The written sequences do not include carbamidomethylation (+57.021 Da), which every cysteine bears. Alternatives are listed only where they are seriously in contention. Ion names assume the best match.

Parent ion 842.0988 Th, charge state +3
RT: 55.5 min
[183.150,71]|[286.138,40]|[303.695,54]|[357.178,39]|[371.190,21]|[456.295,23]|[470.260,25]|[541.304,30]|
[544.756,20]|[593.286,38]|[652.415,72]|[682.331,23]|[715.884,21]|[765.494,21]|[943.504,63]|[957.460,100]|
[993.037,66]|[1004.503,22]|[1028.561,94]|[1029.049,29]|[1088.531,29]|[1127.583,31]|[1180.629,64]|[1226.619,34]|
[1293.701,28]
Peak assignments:
957.460	y9
1226.619	y12
1127.583	y11
682.331	y6
371.190	b3
Plausible peptides:
1. LEQM[Oxidation]ASQGLNPIVAVGFAYADSVK (prob. 0.60)
Probable co-eluting peptide: ADVALAVGADVLHLGQDDIPVPLAR (3+), giving b3 286.138, b5 470.260, y7 765.494, y11 1180.629, y12 1293.701

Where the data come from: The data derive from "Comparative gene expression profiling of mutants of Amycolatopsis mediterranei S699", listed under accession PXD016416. Sample organism: Amycolatopsis mediterranei S699. Sample conditions: material: cells. Enzymatic digestion was performed using trypsin. Spectra from Q Exactive.